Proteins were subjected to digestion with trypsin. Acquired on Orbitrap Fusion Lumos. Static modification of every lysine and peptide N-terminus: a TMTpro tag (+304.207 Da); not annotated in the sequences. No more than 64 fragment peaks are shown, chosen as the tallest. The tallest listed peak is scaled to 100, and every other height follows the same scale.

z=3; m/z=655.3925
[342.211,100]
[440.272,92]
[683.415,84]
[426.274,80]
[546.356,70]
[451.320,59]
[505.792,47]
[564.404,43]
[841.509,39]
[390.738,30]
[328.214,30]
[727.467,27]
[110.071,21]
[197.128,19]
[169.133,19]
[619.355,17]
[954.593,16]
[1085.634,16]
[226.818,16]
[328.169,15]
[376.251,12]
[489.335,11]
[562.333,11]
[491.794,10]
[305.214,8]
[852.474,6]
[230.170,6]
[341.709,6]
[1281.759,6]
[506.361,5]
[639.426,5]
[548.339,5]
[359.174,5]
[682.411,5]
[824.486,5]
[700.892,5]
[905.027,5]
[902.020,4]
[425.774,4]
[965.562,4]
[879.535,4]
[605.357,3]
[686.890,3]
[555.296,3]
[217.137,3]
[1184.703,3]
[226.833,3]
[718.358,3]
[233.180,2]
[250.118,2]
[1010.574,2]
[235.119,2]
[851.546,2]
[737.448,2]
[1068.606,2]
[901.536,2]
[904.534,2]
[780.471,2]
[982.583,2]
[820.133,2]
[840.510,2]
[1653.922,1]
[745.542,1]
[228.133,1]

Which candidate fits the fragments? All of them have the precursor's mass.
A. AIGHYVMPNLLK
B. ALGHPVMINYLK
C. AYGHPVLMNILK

The answer is B. Number of matched b and y ions: 9 for A, 22 for B and 4 for C.

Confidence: confident
Assignments: 110.071 [imm(H)]; 169.133 [PV-CO internal]; 197.128 [PV internal]; 228.133 [IN internal]; 235.119 [HP internal]; 305.214 [whole tag]; 328.169 [PVM internal]; 342.211 [b4^2]; 359.174 [MIN internal]; 376.251 [b1]; 390.738 [b5^2]; 440.272 [b6^2]; 451.320 [y1]; 489.335 [b2]; 505.792 [b7^2]; 546.356 [b3]; 555.296 [PVMIN internal]; 562.333 [b8^2]; 564.404 [y2]; 619.355 [b9^2]; 683.415 [b4]; 700.892 [b10^2]; 718.358 [PVMINY internal]; 727.467 [y3]; 780.471 [b5]; 824.486 [y4-NH3]; 841.509 [y4]; 851.546 [a6]; 879.535 [b6]; 954.593 [y5]; 982.583 [parent^2]; 1010.574 [b7]; 1068.606 [y6-NH3]; 1085.634 [y6]; 1184.703 [y7]; 1281.759 [y8]